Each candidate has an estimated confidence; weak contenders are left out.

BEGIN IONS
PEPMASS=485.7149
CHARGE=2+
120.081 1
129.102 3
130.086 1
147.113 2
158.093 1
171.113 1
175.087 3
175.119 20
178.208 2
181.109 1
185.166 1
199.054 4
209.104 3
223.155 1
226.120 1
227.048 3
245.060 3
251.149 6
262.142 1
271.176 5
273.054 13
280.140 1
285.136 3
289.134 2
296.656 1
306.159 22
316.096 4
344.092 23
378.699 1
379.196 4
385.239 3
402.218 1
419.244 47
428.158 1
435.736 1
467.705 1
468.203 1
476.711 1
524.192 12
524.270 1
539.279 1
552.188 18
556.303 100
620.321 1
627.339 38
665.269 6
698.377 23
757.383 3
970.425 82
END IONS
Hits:
1) C[Pyro-carbamidomethyl]EAAHLMR (moderate)
Measured neutral mass: 969.415 Da
Ion assignments: 175.119 = y1 | 306.159 = y2 | 419.244 = y3 | 556.303 = y4 | 627.339 = y5 | 698.377 = y6 | 273.054 = b2 | 344.092 = b3 | 552.188 = b5 | 665.269 = b6 | 158.093 = y1-NH3 | 289.134 = y2-NH3 | 402.218 = y3-NH3 | 539.279 = y4-NH3 | 245.060 = a2 | 316.096 = a3 | 524.192 = a5 | 476.711 = parent-H2O^2 | 970.425 = parent | 181.109 = internal AH-CO | 209.104 = internal AH | 223.155 = internal HL-CO | 251.149 = internal HL | 280.140 = internal AAH

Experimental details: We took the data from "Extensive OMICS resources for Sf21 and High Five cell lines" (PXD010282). The study's record names Spodoptera frugiperda and Trichoplusia ni. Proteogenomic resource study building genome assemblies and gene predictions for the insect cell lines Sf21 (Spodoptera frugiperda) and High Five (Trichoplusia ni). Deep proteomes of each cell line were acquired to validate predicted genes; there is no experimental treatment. Sample conditions: strain: High Five; material: cells; extract: tryptic peptides, high pH reversed-phase prefractionated; method: MaxQuant Andromeda peak list, HCD FTMS. Protein cleavage by trypsin. The software merged each recognised isotope cluster into one peak at charge 1.